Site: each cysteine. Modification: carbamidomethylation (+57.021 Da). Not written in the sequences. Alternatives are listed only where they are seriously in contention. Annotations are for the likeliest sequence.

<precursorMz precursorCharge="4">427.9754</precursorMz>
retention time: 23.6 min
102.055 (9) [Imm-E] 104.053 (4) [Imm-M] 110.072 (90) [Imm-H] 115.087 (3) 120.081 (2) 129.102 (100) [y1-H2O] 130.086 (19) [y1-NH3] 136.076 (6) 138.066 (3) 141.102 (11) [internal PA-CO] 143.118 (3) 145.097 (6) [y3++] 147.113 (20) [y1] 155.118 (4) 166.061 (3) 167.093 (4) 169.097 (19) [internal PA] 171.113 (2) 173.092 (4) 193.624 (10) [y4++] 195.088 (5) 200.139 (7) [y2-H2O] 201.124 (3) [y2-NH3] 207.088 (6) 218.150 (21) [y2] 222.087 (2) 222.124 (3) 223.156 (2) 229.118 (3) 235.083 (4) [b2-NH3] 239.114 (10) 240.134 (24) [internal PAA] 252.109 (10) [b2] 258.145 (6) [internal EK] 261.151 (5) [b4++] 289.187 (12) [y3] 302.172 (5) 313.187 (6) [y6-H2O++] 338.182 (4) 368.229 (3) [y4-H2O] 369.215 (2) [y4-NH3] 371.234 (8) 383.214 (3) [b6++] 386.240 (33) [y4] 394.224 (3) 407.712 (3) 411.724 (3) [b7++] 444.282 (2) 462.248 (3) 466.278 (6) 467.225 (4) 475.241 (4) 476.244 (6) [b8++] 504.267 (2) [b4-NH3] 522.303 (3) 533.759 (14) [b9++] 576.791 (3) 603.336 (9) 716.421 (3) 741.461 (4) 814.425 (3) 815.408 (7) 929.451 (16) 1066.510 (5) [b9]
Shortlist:
1. HNIRLMGEDEKPAAK - 0.99
Chemical formula: C72H121N23O23S | Calculated mass: 1707.8726 Da | Backbone bonds with an ion: 10 of 14 | Protein's organism: Mus musculus | Measured neutral mass: 1707.872 Da

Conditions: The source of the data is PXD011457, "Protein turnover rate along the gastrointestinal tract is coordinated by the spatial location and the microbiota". The biological source of the sample is Mus musculus. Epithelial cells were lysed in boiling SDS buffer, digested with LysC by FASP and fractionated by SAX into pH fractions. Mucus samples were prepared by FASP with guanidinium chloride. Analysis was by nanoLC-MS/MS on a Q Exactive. Sample details: fraction: SAX fraction pH 11. Peptides were fragmented with HCD.